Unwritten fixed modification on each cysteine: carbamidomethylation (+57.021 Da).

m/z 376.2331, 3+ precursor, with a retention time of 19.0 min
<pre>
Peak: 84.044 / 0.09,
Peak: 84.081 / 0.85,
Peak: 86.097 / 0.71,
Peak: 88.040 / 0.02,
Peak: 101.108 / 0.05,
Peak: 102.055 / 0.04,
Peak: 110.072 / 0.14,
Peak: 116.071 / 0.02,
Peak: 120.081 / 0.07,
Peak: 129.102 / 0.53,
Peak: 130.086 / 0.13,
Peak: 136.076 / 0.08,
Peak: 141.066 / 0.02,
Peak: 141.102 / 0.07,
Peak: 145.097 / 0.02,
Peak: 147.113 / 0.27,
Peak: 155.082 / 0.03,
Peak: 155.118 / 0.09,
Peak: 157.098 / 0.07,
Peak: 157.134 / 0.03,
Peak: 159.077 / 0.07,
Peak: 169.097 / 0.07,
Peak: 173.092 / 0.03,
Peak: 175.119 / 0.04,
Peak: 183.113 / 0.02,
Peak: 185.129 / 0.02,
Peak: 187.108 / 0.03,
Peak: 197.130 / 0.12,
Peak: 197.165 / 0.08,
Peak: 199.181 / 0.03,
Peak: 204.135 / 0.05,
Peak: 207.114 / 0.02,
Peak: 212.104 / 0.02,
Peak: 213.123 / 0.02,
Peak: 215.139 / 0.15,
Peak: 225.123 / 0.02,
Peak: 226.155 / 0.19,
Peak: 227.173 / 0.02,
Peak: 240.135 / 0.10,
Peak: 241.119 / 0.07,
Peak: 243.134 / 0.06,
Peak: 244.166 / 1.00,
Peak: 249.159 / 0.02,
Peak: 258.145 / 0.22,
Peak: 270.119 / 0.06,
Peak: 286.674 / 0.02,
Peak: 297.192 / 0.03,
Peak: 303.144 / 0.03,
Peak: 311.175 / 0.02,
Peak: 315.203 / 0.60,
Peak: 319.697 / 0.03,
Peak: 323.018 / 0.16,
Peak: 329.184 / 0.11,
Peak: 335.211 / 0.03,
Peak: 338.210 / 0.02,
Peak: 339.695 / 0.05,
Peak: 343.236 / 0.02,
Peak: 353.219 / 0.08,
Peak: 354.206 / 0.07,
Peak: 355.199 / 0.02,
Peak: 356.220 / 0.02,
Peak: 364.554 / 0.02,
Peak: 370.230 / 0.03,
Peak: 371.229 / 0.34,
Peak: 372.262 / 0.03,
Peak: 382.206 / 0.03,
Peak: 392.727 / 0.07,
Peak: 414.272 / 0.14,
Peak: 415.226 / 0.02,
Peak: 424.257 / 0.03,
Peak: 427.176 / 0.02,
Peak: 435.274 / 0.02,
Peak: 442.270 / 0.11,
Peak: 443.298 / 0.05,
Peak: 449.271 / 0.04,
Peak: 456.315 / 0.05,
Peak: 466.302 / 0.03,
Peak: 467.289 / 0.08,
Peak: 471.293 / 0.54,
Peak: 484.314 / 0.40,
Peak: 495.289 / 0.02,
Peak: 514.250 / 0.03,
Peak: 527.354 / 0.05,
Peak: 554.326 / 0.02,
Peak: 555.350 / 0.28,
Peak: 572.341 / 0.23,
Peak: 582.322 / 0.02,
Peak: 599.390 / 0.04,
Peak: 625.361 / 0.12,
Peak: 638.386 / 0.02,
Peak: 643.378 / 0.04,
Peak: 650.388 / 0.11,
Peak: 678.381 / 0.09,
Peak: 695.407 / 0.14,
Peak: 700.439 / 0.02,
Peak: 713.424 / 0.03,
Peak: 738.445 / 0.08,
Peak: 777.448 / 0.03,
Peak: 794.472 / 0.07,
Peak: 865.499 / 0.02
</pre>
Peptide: KEILATGVAPK (prob. 99%)
Mods: none; Calculated monoisotopic mass: 1125.6758 Da; Precursor mass error: +1.5 ppm; Backbone bonds with an ion: 9 of 10; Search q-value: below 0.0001; Source protein: Catalase-peroxidase (katG, A0A8S8ZXI8); Location: 431-441; Species: Sordaria macrospora
Interpreted peaks:
mz,ion
84.044,E-H2O immonium
84.081,K-NH3 immonium
86.097,L/I immonium
101.108,a1
102.055,E immonium
129.102,y1-H2O
130.086,y1-NH3
141.066,internal-TG-H2O
141.102,internal-AP-CO
145.097,internal-AT-CO
147.113,y1
155.082,internal-AT-H2O
157.098,internal-GV
157.134,internal-LA-CO
159.077,internal-TG
169.097,internal-AP
173.092,internal-AT
185.129,internal-LA
215.139,internal-EI-CO
225.123,internal-EI-H2O
226.155,y2-H2O
240.135,b2-H2O
241.119,b2-NH3
243.134,internal-EI
244.166,y2
258.145,b2
286.674,y6 2+
297.192,y3-H2O
315.203,y3
319.697,b6-H2O 2+
329.184,internal-ATGV
338.210,internal-EIL-H2O
343.236,a3
353.219,b3-H2O
354.206,b3-NH3
356.220,internal-EIL
370.230,precursor-H2O 3+
371.229,b3
414.272,y4
435.274,y9 2+
442.270,b9 2+
456.315,a4
466.302,b4-H2O
467.289,b4-NH3
471.293,y5
484.314,b4
527.354,a5
554.326,y6-H2O
555.350,b5
572.341,y6
625.361,y7-H2O
638.386,b6-H2O
643.378,y7
695.407,b7-H2O
713.424,b7
738.445,y8-H2O
794.472,b8-H2O

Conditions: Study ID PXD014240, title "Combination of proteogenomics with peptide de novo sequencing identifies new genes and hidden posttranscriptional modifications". Sample species: Sordaria macrospora. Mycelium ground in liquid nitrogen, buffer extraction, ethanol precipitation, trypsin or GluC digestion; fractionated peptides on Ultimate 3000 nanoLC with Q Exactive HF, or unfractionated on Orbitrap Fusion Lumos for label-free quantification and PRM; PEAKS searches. Sample details: strain: R19027 (wild type); genotype: wild type; genome: PRJNA391581; material: mycelium; time: 7 days; medium: BMM liquid medium; method: trypsin digestion, pH 8. The enzyme used for digestion was trypsin.